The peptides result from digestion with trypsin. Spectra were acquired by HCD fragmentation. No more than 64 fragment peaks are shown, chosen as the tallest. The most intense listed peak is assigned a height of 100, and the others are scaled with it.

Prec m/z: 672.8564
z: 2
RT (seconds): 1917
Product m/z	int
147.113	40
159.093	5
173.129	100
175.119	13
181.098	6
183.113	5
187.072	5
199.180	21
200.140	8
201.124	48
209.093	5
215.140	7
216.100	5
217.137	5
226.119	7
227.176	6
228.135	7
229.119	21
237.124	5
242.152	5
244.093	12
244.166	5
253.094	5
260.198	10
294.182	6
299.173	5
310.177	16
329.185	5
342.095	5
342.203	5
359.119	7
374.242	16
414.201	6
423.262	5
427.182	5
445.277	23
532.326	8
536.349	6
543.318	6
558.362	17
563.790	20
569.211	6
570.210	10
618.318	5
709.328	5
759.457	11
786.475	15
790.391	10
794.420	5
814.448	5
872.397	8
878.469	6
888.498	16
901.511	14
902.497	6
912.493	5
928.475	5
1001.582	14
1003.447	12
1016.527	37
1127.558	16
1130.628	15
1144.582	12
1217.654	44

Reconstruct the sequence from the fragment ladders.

The neutral mass is 1343.698 Da for the 2+ precursor at m/z 672.8564.

The y ladder begins at 19.018 (water plus a proton) and is read from the C-terminus:
y1 147.113: +128.095 = K
y2 260.198: +113.085 = L/I
y3 374.242: +114.044 = N
y4 445.277: +71.035 = A
y5 558.362: +113.085 = L/I
y7 786.475: +228.113 = perhaps D + L/I, or E + V, or M + P (order unknown)
y9 1016.527: +230.052 = perhaps D + D
y10 1144.582: +128.055 = Q
The gap from the last y ion to the whole peptide (MH+) is 200.12, which corresponds to perhaps L/I + S, or T + V (order unknown)

With a proton (1.007) as the starting point, the b ladder from the N-terminus reads:
b2 201.124: +200.117 = perhaps L/I + S, or T + V (order unknown)
b3 329.185: +128.061 = Q

Result: <gap 200.117>Q<gap 230.052><gap 228.113>LANLK, incomplete where a mass is shown. Each L may be isoleucine.

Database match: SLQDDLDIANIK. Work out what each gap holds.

Gap 200.117 -> SL (200.116)
Gap 230.052 -> DD (230.054)
Gap 228.113 -> LD (228.111)
Whole peptide: calculated 1343.693 Da, measured 1343.698.

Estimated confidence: near certain, 99%
Peak identities: {"173.13": "a2", "201.12": "b2", "147.11": "y1", "1016.53": "y9", "445.28": "y4", "229.12": "int DL", "563.79": "y10-H2O++", "558.36": "y5", "374.24": "y3", "1127.56": "y10-NH3", "786.48": "y7", "244.09": "int QD", "1144.58": "y10", "260.20": "y2", "200.14": "int NI-CO", "359.12": "int QDD", "228.14": "int NI", "414.20": "int DIAN", "216.10": "int QD-CO", "342.20": "int LDI", "427.18": "b4-NH3", "183.11": "b2-H2O", "329.19": "b3", "242.15": "int LQ", "299.17": "int IAN"}